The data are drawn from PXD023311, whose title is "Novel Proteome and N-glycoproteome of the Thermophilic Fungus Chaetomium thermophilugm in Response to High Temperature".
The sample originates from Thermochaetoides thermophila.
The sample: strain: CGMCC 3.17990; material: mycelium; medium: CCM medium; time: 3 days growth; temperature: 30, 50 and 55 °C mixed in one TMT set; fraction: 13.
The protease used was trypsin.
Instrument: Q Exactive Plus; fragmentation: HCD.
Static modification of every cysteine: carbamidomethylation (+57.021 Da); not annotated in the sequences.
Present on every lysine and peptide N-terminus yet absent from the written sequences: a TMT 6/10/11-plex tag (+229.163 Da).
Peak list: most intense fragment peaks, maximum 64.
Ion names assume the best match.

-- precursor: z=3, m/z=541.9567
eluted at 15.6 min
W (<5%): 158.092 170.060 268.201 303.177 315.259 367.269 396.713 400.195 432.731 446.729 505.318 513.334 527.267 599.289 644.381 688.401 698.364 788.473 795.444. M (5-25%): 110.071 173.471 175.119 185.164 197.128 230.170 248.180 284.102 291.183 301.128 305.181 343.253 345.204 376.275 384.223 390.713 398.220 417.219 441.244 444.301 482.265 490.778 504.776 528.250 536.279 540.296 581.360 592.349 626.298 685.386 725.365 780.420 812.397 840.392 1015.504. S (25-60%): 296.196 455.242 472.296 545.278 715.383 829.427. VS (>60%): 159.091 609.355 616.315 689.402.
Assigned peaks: 110.071 imm H | 158.092 y1-NH3 | 159.091 imm W | 175.119 y1 | 230.170 cleaved tag | 301.128 WN internal | 303.177 y3 | 305.181 b3++ | 315.259 a1 | 343.253 b1 | 398.220 b4++ | 400.195 y4-NH3 | 417.219 y4 | 444.301 a2 | 446.729 b5-NH3++ | 455.242 b5++ | 472.296 b2 | 504.776 b6++ | 528.250 y5-NH3 | 536.279 precursor-NH3+++ | 540.296 b7++ | 545.278 y5 | 581.360 a3 | 599.289 y6-NH3 | 609.355 b3 | 616.315 y6 | 715.383 y7 | 812.397 y8-NH3 | 829.427 y8 | 1015.504 y9
Ranking:
- IEHWNVAQNAGR, probability 99%
Modified residues: only the fixed ones | Molecular formula: C68[13C]4H111N22[15N]O20 | Precursor mass error: +0.1 ppm | Source protein: Putative 2 iron, 2 sulfur cluster binding protein (CTHT_0047550, G0S9X8) | Residues: 425-436 | Protein's organism: Chaetomium thermophilum | Residues whose order the peaks leave open: A10-G11